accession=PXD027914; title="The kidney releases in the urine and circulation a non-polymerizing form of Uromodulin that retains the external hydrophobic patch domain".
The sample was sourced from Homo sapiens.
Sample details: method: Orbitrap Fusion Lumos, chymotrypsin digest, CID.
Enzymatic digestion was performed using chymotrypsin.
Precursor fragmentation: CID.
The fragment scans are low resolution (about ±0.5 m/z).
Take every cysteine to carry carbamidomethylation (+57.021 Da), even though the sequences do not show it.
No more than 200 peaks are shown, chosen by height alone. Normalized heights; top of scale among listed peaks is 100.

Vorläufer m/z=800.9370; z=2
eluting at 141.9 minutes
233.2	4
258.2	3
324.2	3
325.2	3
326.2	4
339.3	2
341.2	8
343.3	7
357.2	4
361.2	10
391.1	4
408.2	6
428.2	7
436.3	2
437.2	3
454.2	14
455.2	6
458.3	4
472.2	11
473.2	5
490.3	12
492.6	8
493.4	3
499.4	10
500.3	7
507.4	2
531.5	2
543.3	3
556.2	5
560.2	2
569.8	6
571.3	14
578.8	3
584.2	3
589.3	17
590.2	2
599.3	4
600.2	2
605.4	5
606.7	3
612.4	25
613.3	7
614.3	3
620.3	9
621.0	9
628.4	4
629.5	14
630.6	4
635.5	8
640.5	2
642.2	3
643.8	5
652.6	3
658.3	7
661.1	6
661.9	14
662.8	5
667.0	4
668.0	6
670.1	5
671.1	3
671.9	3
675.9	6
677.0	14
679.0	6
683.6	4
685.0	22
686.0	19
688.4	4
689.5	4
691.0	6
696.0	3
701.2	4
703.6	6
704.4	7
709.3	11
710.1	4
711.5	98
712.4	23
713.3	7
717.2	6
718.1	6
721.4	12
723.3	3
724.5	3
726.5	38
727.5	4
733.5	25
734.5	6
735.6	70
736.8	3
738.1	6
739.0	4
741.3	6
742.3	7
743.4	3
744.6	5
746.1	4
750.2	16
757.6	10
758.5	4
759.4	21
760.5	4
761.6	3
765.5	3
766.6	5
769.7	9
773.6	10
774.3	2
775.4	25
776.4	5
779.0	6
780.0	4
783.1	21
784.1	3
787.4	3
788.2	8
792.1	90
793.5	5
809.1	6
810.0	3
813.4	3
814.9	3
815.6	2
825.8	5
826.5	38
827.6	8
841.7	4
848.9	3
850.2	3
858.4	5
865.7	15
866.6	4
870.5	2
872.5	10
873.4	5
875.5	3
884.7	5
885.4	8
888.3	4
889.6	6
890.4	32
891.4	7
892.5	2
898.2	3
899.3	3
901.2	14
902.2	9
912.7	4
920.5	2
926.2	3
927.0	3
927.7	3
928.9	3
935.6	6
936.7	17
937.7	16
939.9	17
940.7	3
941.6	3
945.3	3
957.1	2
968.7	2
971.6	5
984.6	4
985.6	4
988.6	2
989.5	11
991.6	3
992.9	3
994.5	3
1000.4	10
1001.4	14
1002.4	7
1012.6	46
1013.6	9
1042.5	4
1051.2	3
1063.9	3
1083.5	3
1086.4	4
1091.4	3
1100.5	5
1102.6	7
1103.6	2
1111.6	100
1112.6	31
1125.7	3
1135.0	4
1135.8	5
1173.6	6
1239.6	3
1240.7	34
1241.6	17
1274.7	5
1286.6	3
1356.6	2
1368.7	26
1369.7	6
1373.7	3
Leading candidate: ARVTALVN(deam)WVQ(deam)QTL
Reliability: very likely
PTMs: deamidation on N8 and deamidation on Q11
Elemental formula: C72H117N19O22
Calculated mass: 1599.8621 Da
Protein: Chymotrypsinogen A (P00766)
Observed mass: 1599.859 Da
Order not fixed by the main ion series: A1-V3
Marked peaks:
233.2 y2
361.2 y3
428.2 b4
472.2 y4-H2O
490.3 y4
499.4 b5
571.3 y5-H2O
589.3 y5
590.2 y5 iso1
612.4 b6
613.3 b6 iso1
621.0 b11++
685.0 b12++
711.5 b7
712.4 b7 iso1
735.6 b13++
775.4 y6
776.4 y6 iso1
792.1 precursor-H2O++
826.5 b8
827.6 b8 iso1
872.5 y7-H2O
890.4 y7
891.4 y7 iso1
989.5 y8
1012.6 b9
1013.6 b9 iso1
1102.6 y9
1103.6 y9 iso1
1111.6 b10
1112.6 b10 iso1
1173.6 y10
1240.7 b11
1241.6 b11 iso1
1274.7 y11
1368.7 b12
1369.7 b12 iso1